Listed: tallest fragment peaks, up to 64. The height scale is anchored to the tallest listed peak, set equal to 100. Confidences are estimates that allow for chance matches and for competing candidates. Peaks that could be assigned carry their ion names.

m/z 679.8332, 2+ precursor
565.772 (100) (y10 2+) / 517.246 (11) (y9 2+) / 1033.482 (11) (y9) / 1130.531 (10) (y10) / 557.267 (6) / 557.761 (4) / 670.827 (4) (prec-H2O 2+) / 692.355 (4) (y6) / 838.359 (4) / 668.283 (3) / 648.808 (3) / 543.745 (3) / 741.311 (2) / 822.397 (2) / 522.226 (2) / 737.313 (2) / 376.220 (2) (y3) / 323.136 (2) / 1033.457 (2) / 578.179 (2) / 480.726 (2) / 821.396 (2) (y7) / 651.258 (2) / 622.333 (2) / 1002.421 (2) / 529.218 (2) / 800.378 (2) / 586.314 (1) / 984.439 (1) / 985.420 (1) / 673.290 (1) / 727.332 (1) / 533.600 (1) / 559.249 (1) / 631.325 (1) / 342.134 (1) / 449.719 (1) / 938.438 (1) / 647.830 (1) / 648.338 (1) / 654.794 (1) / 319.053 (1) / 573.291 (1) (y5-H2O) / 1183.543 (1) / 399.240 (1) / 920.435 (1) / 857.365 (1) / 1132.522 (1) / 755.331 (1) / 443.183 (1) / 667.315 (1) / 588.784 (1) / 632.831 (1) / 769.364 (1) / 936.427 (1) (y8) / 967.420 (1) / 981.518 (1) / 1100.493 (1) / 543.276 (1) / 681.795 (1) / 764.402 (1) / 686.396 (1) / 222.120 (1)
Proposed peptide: DIPPDETQSTQK
P(correct): 99%
PTMs: none
Explained intensity: 62%
Protein match: Ankyrin-2 (ANK2, Q01484)
Location: 1681-1692
Taxon: Homo sapiens
Measured neutral mass: 1357.652 Da

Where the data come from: Sampled organism(s): Homo sapiens. Experimental condition: material: cerebral cortex; clinical group: chronic traumatic encephalopathy; extract: sarkosyl-insoluble fraction. Protease used: trypsin. Data acquired on timsTOF Pro.